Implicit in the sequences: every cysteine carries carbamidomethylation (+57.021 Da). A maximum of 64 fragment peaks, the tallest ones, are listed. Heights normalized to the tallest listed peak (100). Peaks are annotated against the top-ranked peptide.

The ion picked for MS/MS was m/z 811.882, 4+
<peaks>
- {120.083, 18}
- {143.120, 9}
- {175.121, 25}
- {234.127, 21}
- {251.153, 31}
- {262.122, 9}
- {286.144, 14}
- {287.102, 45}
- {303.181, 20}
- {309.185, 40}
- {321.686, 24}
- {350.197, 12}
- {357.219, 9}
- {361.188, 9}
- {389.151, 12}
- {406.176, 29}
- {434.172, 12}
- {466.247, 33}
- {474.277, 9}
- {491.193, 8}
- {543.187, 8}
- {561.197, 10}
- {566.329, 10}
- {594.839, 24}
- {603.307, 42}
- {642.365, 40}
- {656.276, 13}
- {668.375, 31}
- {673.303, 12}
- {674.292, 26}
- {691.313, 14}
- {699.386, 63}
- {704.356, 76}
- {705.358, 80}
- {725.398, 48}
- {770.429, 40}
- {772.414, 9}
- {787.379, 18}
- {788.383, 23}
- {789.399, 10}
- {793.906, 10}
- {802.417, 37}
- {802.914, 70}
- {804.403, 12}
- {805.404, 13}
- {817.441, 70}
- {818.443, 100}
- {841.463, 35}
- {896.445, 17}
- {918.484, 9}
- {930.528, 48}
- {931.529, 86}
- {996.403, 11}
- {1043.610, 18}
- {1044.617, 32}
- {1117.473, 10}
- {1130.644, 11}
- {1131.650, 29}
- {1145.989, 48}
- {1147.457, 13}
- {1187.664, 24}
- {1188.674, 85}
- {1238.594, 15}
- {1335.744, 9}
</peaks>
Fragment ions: 175.121 y1, 361.188 y3, 474.277 y4, 642.365 y6, 321.686 y6++, 699.386 y7, 350.197 y7++, 770.429 y8, 841.463 y9, 251.153 b2, 996.403 b17++, 1117.473 b19++, 1145.989 b20++, 262.122 int GGF, 120.083 imm. F
Candidate: LHPDESYGGFCPYHGNCLEGIAAGPAIEGR
Confidence: 0.90
Mods: only the fixed ones | Formula: C141H206N40O45S2 | Theoretical neutral mass: 3243.4502 Da | Cleavages seen: 11 of 29 | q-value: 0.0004 | Neutral mass: 3243.499 Da
Looks chimeric with: GDNFGSLIITHYQR (2+, m/z 810.92): 287.102 b3, 303.181 y2, 434.172 b4, 466.247 y3, 491.193 b5, 603.307 y4, 691.313 b7, 704.356 y5, 804.403 b8, 817.441 y6, 930.528 y7, 1043.610 y8, 1130.644 y9, 1187.664 y10

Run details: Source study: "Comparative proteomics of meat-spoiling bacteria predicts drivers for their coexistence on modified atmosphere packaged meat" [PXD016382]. The sample: material: bacterial cells; medium: meat simulation medium; time: exponential growth phase. The peptides come from proteins digested with trypsin. Fragmentation: HCD; instrument: Q Exactive HF-X.